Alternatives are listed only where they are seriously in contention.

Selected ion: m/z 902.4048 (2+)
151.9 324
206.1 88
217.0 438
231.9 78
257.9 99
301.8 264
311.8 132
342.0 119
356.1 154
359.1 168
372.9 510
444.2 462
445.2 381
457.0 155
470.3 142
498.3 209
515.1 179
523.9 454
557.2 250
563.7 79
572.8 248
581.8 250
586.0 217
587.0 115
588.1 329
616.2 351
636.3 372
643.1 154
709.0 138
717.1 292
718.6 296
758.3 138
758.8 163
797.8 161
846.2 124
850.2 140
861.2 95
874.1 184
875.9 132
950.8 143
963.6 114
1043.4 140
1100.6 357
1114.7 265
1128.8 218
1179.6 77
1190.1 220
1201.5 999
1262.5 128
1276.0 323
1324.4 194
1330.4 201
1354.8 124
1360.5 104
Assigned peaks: 444.2 = y4+; 515.1 = y5+; 586.0 = y6+; 643.1 = y7+; 758.3 = y8+; 1043.4 = y11+; 572.8 = y12++; 1201.5 = y13+; 1330.4 = y14+; 257.9 = b3+; 1360.5 = b15+; 356.1 = y3-NH3+; 563.7 = y12-H2O++; 372.9 = b4+ or y3+
Match: ADADTEGTEGVDGAAAPTR (confidence 99%)
Modified residues: none; Chemical formula: C71H114N22O33; Mass error: +1.8 ppm; Matched intensity: 30%; Bonds covered: 10 of 18; Protein: NYN domain-containing protein (H16_A3546, Q0K5W6); Residues: 150-168; Species: Cupriavidus necator; Residues whose order the peaks leave open: A1-A3, D4-T5, E9-V11, A16-R19

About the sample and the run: The sample comes from Cupriavidus necator H16. Cell lysis and trypsin digestion by pressure cycling; nanoLC 240 min on Ultimate 3000 with Orbitrap Fusion Lumos, data-dependent OT-IT acquisition; label-free quantification in Proteome Discoverer. Experimental condition: strain: H16 (ATCC 17699); material: cell pellet; medium: defined minimal medium DSM 55 modified. Digested with trypsin. Recorded on Orbitrap Fusion Lumos. The fragment scans are low resolution (about ±0.5 m/z).